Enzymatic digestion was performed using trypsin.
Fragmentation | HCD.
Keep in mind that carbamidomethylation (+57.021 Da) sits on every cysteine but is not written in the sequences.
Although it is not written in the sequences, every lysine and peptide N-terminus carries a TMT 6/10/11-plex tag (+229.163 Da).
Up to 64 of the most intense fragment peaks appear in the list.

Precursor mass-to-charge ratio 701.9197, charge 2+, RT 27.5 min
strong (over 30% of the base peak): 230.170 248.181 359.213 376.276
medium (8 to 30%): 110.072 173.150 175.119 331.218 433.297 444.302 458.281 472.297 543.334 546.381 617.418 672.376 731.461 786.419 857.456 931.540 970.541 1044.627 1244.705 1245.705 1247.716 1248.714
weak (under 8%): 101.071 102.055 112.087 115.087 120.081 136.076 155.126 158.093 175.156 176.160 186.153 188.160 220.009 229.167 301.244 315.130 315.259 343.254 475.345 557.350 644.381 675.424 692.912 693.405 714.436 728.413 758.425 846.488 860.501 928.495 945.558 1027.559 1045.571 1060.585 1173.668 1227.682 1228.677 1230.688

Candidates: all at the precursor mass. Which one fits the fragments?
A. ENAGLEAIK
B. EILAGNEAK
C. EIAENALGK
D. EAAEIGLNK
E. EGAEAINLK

C, namely EIAENALGK. Count the b and y ions that match: 4 for A, 6 for B, 16 for C, 4 for D and 4 for E.

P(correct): 0.99
Peak assignments:
m/z 102.055: imm E
m/z 230.170: cleaved tag
m/z 315.130: internal-AEN
m/z 331.218: a1
m/z 359.213: b1
m/z 376.276: y1
m/z 433.297: y2
m/z 444.302: a2
m/z 472.297: b2
m/z 543.334: b3
m/z 546.381: y3
m/z 617.418: y4
m/z 644.381: a4
m/z 672.376: b4
m/z 692.912: prec-H2O 2+
m/z 693.405: prec-NH3 2+
m/z 714.436: y5-NH3
m/z 731.461: y5
m/z 758.425: a5
m/z 786.419: b5
m/z 857.456: b6
m/z 860.501: y6
m/z 931.540: y7
m/z 970.541: b7
m/z 1027.559: b8
m/z 1044.627: y8